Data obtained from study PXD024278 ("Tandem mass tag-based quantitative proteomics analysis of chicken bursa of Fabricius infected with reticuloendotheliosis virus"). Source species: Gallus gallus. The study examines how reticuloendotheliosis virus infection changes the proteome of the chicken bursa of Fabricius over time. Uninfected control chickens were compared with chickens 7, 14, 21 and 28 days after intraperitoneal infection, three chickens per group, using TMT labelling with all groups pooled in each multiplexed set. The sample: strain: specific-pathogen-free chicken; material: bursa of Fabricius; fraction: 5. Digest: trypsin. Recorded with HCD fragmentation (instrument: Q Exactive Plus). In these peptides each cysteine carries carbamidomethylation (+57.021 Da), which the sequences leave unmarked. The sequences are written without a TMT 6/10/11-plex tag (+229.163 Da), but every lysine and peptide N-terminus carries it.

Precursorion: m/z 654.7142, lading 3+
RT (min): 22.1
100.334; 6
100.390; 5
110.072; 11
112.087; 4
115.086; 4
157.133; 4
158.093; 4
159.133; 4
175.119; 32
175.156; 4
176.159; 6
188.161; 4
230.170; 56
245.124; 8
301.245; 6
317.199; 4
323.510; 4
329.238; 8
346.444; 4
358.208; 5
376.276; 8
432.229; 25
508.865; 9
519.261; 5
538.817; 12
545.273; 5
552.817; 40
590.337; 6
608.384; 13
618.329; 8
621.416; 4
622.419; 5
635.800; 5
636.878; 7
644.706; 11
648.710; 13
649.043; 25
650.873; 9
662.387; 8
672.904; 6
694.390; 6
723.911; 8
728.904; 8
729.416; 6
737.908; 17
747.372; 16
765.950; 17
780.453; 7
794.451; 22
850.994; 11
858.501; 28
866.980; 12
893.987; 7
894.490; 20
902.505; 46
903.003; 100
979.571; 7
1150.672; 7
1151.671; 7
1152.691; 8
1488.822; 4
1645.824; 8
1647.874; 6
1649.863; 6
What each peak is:
- y(1) +R, 175.119
- y(6), 662.387
- y(8) +PV, 858.501
- y(9) 2+ +K, 608.384
- y(10) 2+ +E, 672.904
- y(12) 2+ +SV, 765.950
- b(1) +S, 317.199
- b(2) +N[Deamidated], 432.229
- b(3) +S, 519.261
- b(4) +V, 618.329
- b(5) +E, 747.372
- b(6) 2+ +K, 552.817
- b(8) 2+ +PV, 650.873
- b(9) 2+ +S, 694.390
- b(10) 2+ +S, 737.908
- b(11) 2+ +L, 794.451
- b(12) 2+ +L, 850.994
- y(1)-NH3, 158.093
- y(2)-NH3, 245.124
- y(3)-NH3, 358.208
- b(10)-H2O 2+, 728.904
- a(4), 590.337
- p-H2O 3+, 648.710
- p-NH3 3+, 649.043
- immonium R-NH3, 112.087
- intact tag, 230.170
Likeliest peptide: SN[Deamidated]SVEKPVSSLLSR 99%
Modified residues: deamidation on N2 | Error: +0.4 ppm | Share of listed intensity explained: 50% | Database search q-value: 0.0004 | Residues the ladder does not order: P7-V8